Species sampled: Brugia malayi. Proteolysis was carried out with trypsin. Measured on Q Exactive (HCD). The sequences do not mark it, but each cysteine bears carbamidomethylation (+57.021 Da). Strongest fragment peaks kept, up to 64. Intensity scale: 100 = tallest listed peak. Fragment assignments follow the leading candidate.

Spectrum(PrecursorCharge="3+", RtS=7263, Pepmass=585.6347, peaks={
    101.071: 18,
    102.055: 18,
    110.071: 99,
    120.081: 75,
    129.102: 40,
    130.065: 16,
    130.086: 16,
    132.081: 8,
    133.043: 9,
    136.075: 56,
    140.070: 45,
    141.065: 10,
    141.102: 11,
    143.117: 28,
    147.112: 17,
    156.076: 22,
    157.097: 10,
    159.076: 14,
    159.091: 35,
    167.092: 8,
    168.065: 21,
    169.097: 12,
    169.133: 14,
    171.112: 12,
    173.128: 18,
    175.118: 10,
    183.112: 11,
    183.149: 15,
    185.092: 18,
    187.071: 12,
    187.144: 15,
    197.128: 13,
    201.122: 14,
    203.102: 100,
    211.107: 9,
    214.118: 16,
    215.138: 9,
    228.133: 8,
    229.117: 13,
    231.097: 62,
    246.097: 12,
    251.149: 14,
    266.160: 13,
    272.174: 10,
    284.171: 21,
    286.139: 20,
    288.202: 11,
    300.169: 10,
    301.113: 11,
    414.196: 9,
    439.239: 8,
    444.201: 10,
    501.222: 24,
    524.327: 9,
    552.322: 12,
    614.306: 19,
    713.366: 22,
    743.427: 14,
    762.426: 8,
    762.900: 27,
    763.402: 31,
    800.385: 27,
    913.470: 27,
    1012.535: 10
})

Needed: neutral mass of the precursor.
Applying (m/z − 1.00728) × 3 yields 1753.882 Da.

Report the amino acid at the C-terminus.
K = lysine.

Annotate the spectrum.
ion	m/z
y1	147.112
y2	284.171
y4	501.222
y5	614.306
y6	800.385
y7	913.470
y8	1012.535
y13^2	713.366
y14^2	762.900
b2	231.097
y1-H2O	129.102
y1-NH3	130.086
y2-H2O	266.160
a2	203.102
VGG internal	214.118
GGI internal	228.133
EVG internal	286.139
imm(E)	102.055
imm(H)	110.071
imm(C(cam))	133.043
imm(W)	159.091
y14^2 13C	763.402

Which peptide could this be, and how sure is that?
TEVGGIDAVLWLGCHK
Estimated probability: 99%

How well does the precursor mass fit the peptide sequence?
By calculation the m/z is 585.6347, which means an error of +0.1 ppm.

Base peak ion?
m/z 203.102 is due to a2, that is, the first 2 residues (TE), charge 1+, minus CO.